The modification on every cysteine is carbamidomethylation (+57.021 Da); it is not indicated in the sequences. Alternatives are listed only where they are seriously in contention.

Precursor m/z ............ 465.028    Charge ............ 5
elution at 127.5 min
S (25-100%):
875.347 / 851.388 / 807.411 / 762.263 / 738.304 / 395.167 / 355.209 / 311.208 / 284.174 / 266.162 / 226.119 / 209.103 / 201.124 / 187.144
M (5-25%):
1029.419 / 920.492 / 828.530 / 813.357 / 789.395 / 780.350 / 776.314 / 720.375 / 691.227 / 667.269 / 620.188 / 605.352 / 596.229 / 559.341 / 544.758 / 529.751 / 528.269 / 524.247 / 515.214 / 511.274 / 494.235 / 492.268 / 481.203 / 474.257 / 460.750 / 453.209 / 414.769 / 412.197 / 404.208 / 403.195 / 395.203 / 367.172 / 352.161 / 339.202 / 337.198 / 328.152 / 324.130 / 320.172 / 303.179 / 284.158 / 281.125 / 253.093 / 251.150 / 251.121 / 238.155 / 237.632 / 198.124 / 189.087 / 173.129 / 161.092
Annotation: -
Rank 1: no confident match
Neutral mass: 2320.104 Da

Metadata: The material is from Rattus norvegicus. Recorded for this sample: strain: Wistar; material: cerebrospinal fluid extracellular vesicles; extract: size-exclusion EV isolation, RIPA lysis, tryptic digest. Digestion was done with trypsin. Measured on Q Exactive HF-X.